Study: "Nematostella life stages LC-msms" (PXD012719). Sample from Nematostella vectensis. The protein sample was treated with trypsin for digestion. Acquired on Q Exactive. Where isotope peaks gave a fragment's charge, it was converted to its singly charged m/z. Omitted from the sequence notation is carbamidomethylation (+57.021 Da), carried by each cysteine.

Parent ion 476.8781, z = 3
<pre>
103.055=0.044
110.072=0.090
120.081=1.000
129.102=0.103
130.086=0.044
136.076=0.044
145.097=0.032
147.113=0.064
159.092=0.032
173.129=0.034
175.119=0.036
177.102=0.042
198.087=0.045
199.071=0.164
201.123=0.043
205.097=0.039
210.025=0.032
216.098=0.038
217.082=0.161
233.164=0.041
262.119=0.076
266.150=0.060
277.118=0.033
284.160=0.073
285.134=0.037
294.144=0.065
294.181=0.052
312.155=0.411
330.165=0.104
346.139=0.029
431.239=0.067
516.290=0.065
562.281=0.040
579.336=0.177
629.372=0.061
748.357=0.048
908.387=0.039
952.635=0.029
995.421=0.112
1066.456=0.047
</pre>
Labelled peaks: immonium H 110.07, immonium F 120.08, y1-18 129.10, y1-17 130.09, y1 147.11, immonium W 159.09, a2 177.10, internal-GGT-18 198.09, b2 205.10, internal-GGT 216.10, b3 262.12, internal-HF 285.13, y2 294.18, y3 431.24, y4 562.28, y5 748.36, y6 908.39, y7 995.42, y8 1066.46
Matches:
1. FGGTASCWMHFK | firm, 99%
Modified residues: only the fixed ones
Chemical formula: C65H89N17O16S2
Monoisotopic mass: 1427.6115 Da
Precursor error: +0.7 ppm
Explained intensity: 54%
Cleavages seen: 10 of 11
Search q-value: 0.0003
From protein: Heparanase (NEMVEDRAFT_v1g242049, A7S0R9)
Position in protein: 82-93
Neutral mass: 1427.612 Da
Residues the ladder does not order: F1-G2